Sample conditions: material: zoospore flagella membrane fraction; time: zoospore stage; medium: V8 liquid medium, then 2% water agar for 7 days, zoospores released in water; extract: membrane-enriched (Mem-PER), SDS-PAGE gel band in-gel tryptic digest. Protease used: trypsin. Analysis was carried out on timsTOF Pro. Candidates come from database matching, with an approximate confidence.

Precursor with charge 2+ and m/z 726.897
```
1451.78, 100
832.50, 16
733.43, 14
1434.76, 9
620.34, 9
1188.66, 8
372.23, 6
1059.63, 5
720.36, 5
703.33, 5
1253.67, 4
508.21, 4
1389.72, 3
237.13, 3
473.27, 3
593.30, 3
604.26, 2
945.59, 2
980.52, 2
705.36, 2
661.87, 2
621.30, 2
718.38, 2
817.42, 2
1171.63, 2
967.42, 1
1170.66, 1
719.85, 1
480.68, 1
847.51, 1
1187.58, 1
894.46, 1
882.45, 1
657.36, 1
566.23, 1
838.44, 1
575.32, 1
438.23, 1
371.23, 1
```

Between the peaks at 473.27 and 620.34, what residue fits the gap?
Gap of 147.07 observed, consistent with residue mass 147.07 for phenylalanine (F).

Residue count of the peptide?
12 residues in total.

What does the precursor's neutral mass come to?
It is 1451.779 Da, since (m/z − 1.00728) × 2 gives that value.

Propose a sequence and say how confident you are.
TYENLVLFTPQK (almost certain)

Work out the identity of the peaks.
* 372.23 = y(3)
* 473.27 = y(4)
* 620.34 = y(5)
* 733.43 = y(6)
* 832.50 = y(7)
* 945.59 = y(8)
* 1059.63 = y(9)
* 1188.66 = y(10)
* 508.21 = b(4)
* 621.30 = b(5)
* 720.36 = b(6)
* 980.52 = b(8)
* 1170.66 = y(10)-H2O
* 1171.63 = y(10)-NH3
* 604.26 = b(5)-NH3
* 703.33 = b(6)-NH3
* 237.13 = a(2)
* 593.30 = a(5)
* 718.38 = parent-NH3++